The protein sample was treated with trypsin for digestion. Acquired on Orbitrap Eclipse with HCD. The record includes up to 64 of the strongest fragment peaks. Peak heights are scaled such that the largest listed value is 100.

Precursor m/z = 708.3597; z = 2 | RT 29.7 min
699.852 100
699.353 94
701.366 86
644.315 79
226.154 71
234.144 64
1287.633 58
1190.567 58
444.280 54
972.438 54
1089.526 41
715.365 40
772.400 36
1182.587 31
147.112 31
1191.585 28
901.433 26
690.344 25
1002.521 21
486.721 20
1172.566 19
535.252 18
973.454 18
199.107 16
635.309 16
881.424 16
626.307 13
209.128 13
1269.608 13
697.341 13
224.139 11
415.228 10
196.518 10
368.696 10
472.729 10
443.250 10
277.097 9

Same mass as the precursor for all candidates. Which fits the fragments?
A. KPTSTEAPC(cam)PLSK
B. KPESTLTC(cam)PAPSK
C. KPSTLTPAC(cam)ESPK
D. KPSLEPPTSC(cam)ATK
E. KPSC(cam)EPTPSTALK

The answer is KPTSTEAPC(cam)PLSK, option A. The counts of b and y ions that match are 18 for A, 9 for B, 8 for C, 7 for D and 7 for E.

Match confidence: high
Peak identities: y1+ = 147.112, internal-PT = 199.107, b2-NH3+ = 209.128, b2+ = 226.154, y2+ = 234.144, y4+ = 444.280, b9++ = 486.721, b10++ = 535.252, b6-H2O+ = 626.307, b12++ = 635.309, b6+ = 644.315, b7-H2O+ = 697.341, precursor-H2O++ = 699.353, precursor-NH3++ = 699.852, y6+ = 701.366, b7+ = 715.365, y7+ = 772.400, y8+ = 901.433, b9+ = 972.438, y10+ = 1089.526, y11-H2O+ = 1172.566, b11+ = 1182.587, y11+ = 1190.567, b12+ = 1269.608, y12+ = 1287.633